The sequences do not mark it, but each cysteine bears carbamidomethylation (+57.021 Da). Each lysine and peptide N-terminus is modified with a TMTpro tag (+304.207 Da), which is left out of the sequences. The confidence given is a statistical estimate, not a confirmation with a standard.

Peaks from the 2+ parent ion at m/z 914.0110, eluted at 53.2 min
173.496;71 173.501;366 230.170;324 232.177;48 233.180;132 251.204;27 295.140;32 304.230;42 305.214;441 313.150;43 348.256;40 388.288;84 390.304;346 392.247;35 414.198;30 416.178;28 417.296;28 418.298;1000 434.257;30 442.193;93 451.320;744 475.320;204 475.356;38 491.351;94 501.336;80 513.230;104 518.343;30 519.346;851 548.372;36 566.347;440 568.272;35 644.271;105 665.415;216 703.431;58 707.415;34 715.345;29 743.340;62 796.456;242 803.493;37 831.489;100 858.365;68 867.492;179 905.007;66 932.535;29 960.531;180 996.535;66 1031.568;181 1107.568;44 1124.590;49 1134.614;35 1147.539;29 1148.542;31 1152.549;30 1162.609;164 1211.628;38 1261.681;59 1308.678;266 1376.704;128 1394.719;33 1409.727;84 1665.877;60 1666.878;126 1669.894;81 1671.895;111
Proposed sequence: LTPSQEAMVDK (very strong)
Modifications: only the fixed ones
Elemental formula: C67[13C]14H137N15[15N]4O25S
Calculated monoisotopic mass: 1826.0105 Da
Mass error: -1.7 ppm
Matched intensity: 75%
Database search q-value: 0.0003
Observed mass: 1826.007 Da
Residues whose order the peaks leave open: none
Fragment matches:
ion	m/z
PSQ-H2O internal	295.14
intact tag	305.21
PSQ internal	313.15
a1	390.30
TPSQ internal	414.20
SQEA internal	416.18
b1	418.30
PSQE internal	442.19
y1	451.32
a2	491.35
b2-H2O	501.34
PSQEA internal	513.23
b2	519.35
y2	566.35
PSQEAM internal	644.27
y3	665.42
b4	703.43
y4	796.46
a5	803.49
b5	831.49
y5	867.49
precursor-H2O^2	905.01
a6	932.54
b6	960.53
y6	996.54
b7	1031.57
y7-NH3	1107.57
y7	1124.59
a8	1134.61
b8	1162.61
y8	1211.63
b9	1261.68
y9	1308.68
b10	1376.70
y10	1409.73

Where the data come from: The material is from Rattus norvegicus. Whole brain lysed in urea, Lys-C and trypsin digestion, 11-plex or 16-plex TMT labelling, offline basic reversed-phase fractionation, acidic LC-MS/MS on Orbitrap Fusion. Conditions of this sample: material: whole brain. Cleavage enzyme: trypsin. Spectra from Orbitrap Fusion, fragmentation method HCD.